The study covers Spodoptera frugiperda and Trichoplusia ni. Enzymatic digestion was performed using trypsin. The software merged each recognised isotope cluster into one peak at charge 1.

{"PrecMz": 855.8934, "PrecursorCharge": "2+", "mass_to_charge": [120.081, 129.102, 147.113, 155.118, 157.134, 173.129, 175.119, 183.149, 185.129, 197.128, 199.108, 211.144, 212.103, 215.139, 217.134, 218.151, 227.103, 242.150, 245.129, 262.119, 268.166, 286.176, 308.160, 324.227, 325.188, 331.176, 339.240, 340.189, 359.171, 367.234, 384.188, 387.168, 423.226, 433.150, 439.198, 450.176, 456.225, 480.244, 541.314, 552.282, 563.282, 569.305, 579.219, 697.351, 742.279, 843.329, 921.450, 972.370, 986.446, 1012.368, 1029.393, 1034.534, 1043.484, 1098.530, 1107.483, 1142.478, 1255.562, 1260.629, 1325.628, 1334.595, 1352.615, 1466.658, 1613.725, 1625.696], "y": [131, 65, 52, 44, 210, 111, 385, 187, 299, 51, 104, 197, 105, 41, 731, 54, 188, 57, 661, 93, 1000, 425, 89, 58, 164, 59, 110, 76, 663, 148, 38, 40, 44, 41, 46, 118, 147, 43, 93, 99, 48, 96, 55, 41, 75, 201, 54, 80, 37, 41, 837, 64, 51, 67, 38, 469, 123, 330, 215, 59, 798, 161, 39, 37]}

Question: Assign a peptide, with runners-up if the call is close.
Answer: PFNPLLGETYEC(cam)DR
Posterior probability: 0.99

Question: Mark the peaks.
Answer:
120.081 immonium F
175.119 y1
183.149 internal PL-28
211.144 internal PL
212.103 internal NP
217.134 a2
245.129 b2
262.119 internal FN
324.227 internal PLL
325.188 internal NPL
331.176 a3
359.171 b3
433.150 y3-17
439.198 b4-17
450.176 y3
456.225 b4
541.314 a5
552.282 b5-17
569.305 b5
579.219 y4
742.279 y5
843.329 y6
972.370 y7
1012.368 y8-17
1029.393 y8
1142.478 y9
1255.562 y10
1334.595 y11-18
1352.615 y11
1466.658 y12
1613.725 y13

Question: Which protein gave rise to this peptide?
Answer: SFRICE_000616 (SFRICE_000616, A0A2H1V134, Spodoptera frugiperda), residues 469 to 482 (other genes whose proteins hold it: 1).

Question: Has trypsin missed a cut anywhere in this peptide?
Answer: No missed sites.

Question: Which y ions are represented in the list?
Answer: y1, y3, y4, y5, y6, y7, y8, y9, y10, y11, y12 and y13.